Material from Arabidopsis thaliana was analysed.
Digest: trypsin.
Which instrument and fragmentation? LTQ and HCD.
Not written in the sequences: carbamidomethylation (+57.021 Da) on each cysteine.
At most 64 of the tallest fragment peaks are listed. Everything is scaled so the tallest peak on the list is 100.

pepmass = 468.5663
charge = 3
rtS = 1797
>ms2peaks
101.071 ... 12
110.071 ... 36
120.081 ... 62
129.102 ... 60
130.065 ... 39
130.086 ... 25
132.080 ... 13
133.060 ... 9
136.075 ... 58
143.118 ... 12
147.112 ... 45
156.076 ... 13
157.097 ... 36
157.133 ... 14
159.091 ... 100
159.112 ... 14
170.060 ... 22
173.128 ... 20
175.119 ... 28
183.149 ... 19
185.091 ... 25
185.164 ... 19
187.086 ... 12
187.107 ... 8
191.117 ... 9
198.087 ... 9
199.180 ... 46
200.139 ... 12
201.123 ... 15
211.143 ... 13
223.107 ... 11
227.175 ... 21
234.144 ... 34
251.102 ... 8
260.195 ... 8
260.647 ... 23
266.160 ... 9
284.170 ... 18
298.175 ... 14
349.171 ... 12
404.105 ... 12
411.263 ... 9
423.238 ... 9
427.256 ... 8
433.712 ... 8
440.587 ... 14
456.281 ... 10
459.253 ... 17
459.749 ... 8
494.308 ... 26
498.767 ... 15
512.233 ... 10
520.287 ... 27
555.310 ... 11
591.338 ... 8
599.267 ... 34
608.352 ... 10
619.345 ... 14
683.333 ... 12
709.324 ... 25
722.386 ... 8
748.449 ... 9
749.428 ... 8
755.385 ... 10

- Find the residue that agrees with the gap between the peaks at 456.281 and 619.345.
  It works out to 163.064, which fits tyrosine (Y) (residue mass 163.063).

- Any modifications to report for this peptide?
  No, none.

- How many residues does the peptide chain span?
  11 residues long.

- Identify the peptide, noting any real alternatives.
  KVLDYWSYDSK
ID confidence: 99%
Competing matches: none

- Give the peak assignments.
  147.112 -> y1 | 234.144 -> y2 | 349.171 -> y3 | 512.233 -> y4 | 599.267 -> y5 | 456.281 -> b4 | 619.345 -> b5 | 129.102 -> y1-H2O | 130.086 -> y1-NH3 | 211.143 -> b2-NH3 | 136.075 -> imm(Y) | 159.091 -> imm(W)